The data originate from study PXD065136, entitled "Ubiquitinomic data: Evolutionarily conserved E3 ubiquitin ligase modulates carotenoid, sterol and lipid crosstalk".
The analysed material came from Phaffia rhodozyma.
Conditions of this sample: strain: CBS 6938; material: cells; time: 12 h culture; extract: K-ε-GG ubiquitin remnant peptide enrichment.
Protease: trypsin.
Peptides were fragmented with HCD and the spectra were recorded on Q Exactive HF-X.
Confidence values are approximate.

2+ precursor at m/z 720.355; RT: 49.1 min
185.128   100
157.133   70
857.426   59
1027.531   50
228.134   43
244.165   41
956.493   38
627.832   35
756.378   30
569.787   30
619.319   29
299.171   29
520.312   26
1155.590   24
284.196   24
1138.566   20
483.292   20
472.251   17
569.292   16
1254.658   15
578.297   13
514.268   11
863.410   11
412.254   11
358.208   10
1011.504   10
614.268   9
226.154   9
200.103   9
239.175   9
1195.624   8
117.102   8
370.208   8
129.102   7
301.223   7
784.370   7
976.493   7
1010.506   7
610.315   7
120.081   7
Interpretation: SSFAALSSPSASAEK - 60%; else other - 40%
Labelled peaks:
| m/z | ion |
|---|---|
| 120.081 | imm. F |
| 129.102 | y1-H2O |
| 863.410 | y9 |
| 976.493 | y10 |
Probable co-eluting peptide: AIVQAVTHFNNPK, charge 2, m/z 719.89; its peaks: b2 185.128, y2 244.165, b3 284.196, y3 358.208, b4 412.254, y4 472.251, b5 483.292, y5 619.319, y6 756.378, y7 857.426, y8 956.493, y9 1027.531, y10 1155.590, b11 1195.624, y11 1254.658